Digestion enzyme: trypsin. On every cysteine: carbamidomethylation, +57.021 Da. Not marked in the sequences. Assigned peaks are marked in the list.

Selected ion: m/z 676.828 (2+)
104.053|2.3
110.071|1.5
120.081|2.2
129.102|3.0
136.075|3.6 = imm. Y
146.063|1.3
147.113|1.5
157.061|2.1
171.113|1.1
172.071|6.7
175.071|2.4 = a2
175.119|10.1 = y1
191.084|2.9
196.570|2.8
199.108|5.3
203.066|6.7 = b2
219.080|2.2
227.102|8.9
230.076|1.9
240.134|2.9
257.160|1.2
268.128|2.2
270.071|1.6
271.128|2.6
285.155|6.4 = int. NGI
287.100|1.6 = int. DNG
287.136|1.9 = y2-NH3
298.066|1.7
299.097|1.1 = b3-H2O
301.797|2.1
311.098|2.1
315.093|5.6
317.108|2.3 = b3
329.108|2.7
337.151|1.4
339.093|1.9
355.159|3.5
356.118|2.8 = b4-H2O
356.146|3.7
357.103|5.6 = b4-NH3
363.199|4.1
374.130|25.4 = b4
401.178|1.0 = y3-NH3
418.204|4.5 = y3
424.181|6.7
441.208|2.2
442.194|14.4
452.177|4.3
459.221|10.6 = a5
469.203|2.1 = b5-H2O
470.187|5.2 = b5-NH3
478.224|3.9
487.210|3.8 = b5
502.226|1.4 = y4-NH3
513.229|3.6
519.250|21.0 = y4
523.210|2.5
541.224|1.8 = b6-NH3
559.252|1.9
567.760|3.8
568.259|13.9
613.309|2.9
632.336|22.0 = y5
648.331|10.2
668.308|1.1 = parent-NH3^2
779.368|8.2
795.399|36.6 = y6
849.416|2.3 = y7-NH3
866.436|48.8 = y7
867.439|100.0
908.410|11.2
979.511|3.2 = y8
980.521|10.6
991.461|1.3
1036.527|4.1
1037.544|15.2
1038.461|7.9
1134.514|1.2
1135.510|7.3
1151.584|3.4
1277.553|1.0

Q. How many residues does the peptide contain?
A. 12 residues long.

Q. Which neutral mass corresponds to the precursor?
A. (m/z − 1.00728) × 2 = 1351.641 Da.

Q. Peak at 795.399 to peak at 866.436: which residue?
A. Between the peaks lies a gap of 71.037, matching alanine (A), for which the residue mass is 71.037.

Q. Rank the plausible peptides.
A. SDNGIAYITNER, 99%

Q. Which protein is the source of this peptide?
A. Uncharacterized protein (SMACR_07916, A0A8S8ZU38), residues 71 to 82.